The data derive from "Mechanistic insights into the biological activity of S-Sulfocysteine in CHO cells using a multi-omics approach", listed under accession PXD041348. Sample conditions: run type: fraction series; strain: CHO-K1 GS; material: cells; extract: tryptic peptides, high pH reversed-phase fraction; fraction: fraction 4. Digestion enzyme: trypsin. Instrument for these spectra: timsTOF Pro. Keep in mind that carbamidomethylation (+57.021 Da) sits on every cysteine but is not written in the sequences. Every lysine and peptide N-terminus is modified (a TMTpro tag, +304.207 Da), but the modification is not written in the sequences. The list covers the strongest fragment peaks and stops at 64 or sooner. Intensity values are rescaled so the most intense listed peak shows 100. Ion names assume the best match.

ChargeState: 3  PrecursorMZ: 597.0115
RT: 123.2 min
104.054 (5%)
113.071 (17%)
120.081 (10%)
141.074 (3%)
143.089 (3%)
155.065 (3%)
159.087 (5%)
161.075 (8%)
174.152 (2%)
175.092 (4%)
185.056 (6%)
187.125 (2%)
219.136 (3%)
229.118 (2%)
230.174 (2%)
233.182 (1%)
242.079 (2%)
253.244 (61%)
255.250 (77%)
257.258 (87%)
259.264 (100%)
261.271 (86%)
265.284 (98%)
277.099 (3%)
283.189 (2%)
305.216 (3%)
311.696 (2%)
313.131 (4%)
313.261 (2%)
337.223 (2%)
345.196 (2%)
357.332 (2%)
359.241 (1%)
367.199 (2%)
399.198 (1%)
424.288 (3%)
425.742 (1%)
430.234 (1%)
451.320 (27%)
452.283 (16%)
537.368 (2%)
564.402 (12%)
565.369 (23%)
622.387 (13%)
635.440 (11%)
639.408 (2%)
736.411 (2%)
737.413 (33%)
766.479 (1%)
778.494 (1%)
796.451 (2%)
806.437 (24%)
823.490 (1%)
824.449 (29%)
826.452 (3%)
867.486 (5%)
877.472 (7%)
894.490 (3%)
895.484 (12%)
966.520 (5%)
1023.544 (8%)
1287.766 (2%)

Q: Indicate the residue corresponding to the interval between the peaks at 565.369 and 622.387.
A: Taking the difference yields 57.018, in agreement with glycine (G), residue mass 57.021.

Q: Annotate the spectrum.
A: 451.320 y1 +K, 564.402 y2 +I, 635.440 y3 +A, 766.479 y4 +M, 452.283 b1 +F, 565.369 b2 +L, 622.387 b3 +G, 737.413 b4 +D, 824.449 b5 +S, 895.484 b6 +A, 966.520 b7 +A, 1023.544 b8 +G, 806.437 b5-H2O, 877.472 b6-H2O, 424.288 a1, 537.368 a2, 796.451 a5, 867.486 a6, 104.054 imm. M, 120.081 imm. F, 305.216 cleaved tag

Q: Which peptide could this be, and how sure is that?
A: FLGDSAAGMAIK
Estimated confidence: secure
Other contenders: none close

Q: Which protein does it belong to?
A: Hypoxia up-regulated protein 1 (HYOU1, Q60432), residues 80 to 91; number of other genes with the same peptide: 2.

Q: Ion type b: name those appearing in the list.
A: b1, b2, b3, b4, b5, b6, b7 and b8.